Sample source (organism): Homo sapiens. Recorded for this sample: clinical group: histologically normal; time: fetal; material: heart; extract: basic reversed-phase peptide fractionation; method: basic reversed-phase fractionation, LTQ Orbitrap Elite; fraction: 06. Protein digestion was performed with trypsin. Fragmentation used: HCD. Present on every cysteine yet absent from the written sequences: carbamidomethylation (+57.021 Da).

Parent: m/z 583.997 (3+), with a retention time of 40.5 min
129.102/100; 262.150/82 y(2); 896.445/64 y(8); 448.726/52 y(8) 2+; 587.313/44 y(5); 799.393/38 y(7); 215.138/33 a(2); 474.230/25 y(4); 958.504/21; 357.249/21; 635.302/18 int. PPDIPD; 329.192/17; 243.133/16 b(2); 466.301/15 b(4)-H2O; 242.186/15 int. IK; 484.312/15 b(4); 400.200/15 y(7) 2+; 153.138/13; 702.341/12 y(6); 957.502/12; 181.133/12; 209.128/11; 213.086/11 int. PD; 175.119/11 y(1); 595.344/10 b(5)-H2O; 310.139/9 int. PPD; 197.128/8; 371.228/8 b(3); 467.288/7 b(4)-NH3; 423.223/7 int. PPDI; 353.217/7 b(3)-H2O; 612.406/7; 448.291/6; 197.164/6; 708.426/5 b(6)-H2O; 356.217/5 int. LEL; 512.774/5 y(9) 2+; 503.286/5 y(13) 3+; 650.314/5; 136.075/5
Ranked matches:
1. EIKLELKPPDIPDSR, firm, 99%
Mods: none
Calculated monoisotopic mass: 1748.9672 Da
Share of listed intensity explained: 69%
Protein: Titin (TTN, Q8WZ42)
Protein's organism: Homo sapiens
Residues the ladder does not order: E1-I2, E5-L6, P12-D13